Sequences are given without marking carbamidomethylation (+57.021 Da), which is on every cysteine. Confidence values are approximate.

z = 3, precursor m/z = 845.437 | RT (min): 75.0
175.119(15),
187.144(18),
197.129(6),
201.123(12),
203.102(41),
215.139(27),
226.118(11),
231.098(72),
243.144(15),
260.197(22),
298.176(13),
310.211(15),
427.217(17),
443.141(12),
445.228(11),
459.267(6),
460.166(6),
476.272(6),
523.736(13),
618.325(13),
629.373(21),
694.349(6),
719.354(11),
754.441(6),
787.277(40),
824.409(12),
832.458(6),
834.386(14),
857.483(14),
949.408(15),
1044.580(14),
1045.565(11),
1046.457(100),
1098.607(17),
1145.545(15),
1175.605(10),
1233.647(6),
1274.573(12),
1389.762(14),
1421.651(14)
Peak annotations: 260.197: y(2) +IK; 476.272: y(4) +TD; 719.354: y(6) +DQ; 834.386: y(7) +D; 949.408: y(8) +D; 1046.457: y(9) +P; 523.736: y(9)(2+); 1145.545: y(10) +V; 1274.573: y(11) +E; 1421.651: y(12) +F; 231.098: b(2) +TE; 445.228: b(4) +IT; 1389.762: b(12); 427.217: b(4)-H2O; 754.441: b(7)-H2O; 203.102: a(2); 187.144: internal IT-CO; 197.129: internal VP; 215.139: internal IT; 243.144: internal NK; 443.141: internal PDDD; 460.166: internal DDQT
Assignment: TEITLTLVNKFEVPDDDQTDIK
Conf.: secure
Molecular formula: C111H180N26O41
Calculated mass: 2533.2799 Da
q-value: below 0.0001
Protein match: Ras GTPase-activating-like protein IQGAP1 (DPMN_106592, A0A9D4K591)

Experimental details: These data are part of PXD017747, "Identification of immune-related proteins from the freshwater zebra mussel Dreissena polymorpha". The origin of the sample is Dreissena polymorpha. Cleaved with trypsin. Instrument: Q Exactive HF.